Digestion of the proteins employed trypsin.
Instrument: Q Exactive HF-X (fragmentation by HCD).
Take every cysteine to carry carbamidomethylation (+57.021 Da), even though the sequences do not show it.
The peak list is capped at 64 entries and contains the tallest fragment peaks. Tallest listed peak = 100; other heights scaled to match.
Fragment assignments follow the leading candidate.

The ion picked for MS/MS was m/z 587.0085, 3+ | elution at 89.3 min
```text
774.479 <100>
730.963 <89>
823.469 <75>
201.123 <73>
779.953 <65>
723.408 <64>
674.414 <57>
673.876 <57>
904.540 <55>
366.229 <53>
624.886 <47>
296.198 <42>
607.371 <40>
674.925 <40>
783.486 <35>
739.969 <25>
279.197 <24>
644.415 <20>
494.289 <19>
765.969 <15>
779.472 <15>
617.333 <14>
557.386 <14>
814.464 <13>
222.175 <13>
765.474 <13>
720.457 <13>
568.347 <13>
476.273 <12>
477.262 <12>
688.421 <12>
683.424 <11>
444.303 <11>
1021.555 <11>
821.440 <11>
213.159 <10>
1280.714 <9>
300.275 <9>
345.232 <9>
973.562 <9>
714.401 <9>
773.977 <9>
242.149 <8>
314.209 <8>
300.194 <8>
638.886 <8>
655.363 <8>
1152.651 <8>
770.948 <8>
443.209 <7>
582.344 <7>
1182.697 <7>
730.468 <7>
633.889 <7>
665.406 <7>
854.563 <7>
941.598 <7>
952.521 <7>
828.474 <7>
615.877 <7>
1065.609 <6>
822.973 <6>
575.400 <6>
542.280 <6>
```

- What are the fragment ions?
  - b2, 201.123
- internal-LV, 213.159
- y2, 222.175
- internal-LQ, 242.149
- y3, 279.197
- b3-H2O, 296.198
- internal-SLV, 300.194
- b3, 314.209
- y4, 366.229
- internal-IR(+6.02)S(+79.97), 443.209
- y5-H2O, 476.273
- y5-NH3, 477.262
- y5, 494.289
- internal-VIR(+6.02)S(+79.97), 542.280
- y11-H3PO4^2, 568.347
- y6, 607.371
- y11^2, 617.333
- y12-H3PO4^2, 624.886
- y12^2, 673.876
- y13-H2O^2, 714.401
- y7, 720.457
- y13^2, 723.408
- y14-H3PO4^2, 730.963
- y14-H2O^2, 770.948
- y15-H3PO4^2, 774.479
- y14^2, 779.953
- y15-H2O^2, 814.464
- y15^2, 823.469
- b8-H3PO4, 854.563
- y9, 904.540
- y10-H3PO4, 973.562
- b9-H2O, 1021.555
- b10, 1152.651

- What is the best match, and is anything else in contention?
  LSLVIR(+6.02)S(+79.97)PSLLQSGAK(+4.03) - secure, 99%

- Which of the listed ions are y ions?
  y2, y3, y4, y5, y6, y7, y9, y11, y12, y13, y14 and y15.

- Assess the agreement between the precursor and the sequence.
  Using the theoretical m/z of 587.0089, one obtains an error of -0.7 ppm.

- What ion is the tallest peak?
  The peak at m/z 774.479 comes from y15-H3PO4^2, that is, the last 15 residues (SLVIRSPSLLQSGAK), charge 2+ after loss of phosphoric acid.

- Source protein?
  Myb-binding protein 1A (MYBBP1A, Q9BQG0), residues 1302 to 1317.